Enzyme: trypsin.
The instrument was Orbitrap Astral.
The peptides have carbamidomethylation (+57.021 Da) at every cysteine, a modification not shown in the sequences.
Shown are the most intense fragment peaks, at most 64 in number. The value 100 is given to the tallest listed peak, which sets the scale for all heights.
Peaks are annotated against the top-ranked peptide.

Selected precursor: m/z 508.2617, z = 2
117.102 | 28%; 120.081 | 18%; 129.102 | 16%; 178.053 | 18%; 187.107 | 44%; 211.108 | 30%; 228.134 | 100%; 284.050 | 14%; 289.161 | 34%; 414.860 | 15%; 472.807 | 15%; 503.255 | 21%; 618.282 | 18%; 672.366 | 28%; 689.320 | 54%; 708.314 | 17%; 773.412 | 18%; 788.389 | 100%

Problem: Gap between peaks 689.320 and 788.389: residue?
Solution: gap=99.069; residue=valine (V); residue mass=99.068

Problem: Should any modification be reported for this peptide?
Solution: No reportable modification.

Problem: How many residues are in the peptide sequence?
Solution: Residue count: 9.

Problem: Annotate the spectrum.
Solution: y2 (289.161), y4 (503.255), y5 (618.282), y6 (689.320), y7 (788.389), b2 (228.134), b2-NH3 (211.108)

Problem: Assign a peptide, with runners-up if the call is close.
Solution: VQVADVDNR - 99%

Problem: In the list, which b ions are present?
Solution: b2.

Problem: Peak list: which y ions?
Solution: y2, y4, y5, y6 and y7.

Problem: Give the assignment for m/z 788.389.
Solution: Assignment for m/z 788.389: y7, i.e. the last 7 residues (VADVDNR), charge 1+.